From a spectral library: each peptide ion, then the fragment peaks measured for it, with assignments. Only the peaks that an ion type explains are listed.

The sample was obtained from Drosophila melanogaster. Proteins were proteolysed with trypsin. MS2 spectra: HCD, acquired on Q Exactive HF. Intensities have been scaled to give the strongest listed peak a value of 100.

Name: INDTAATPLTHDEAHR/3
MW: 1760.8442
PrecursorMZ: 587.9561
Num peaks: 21
175.119 30 y1
199.106 6 internal TP
211.108 6 b2-NH3
228.134 26 b2
230.079 8 internal ND
244.130 7 internal TAA
270.109 13 internal DTA-H2O
288.118 6 internal DTA
383.215 8 y3
433.199 13 y7++
494.255 25 y4-H2O
512.261 26 y4
538.269 75 y9++
615.310 10 y11-H2O++
627.288 25 y5
701.844 9 y13-NH3++
764.346 36 y6
865.399 43 y7
978.473 12 y8
1075.532 100 y9
1176.582 12 y10
Match confidence: 0.99

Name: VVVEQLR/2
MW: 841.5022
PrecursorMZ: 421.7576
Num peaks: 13
72.081 100 imm. V
84.045 3 imm. E-H2O
86.097 18 imm. L/I
102.055 2 imm. E
171.149 49 a2
175.119 12 y1
199.144 18 b2
201.123 2 internal VE-CO
229.119 2 internal VE
288.205 3 y2
416.259 8 y3
545.304 9 y4
644.374 20 y5
Match confidence: 0.98

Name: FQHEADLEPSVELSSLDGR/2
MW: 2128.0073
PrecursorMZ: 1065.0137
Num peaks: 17
175.119 13 y1
232.141 39 y2
249.100 6 internal HE-H2O
267.109 12 internal HE
413.194 25 b3
542.238 23 b4
728.301 9 b6
747.400 10 y7
841.381 9 b7
927.456 9 y17++
970.429 29 b8
1159.596 100 y11
1288.639 13 y12
1401.718 29 y13
1516.737 21 y14
1587.787 27 y15
1716.823 14 y16
Match confidence: 0.99

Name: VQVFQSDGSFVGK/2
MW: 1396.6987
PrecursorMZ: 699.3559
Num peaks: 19
101.071 5 imm. Q
120.081 19 imm. F
129.102 31 y1-H2O
130.087 5 y1-NH3
147.113 16 y1
200.139 10 a2
204.134 17 y2
211.108 26 b2-NH3
228.134 100 b2
303.203 9 y3
327.203 21 b3
450.272 5 y4
594.329 15 y6
709.354 9 y7
796.388 31 y8
907.414 14 y9-NH3
924.442 9 y9
1071.515 33 y10
1170.576 25 y11
Match confidence: 0.99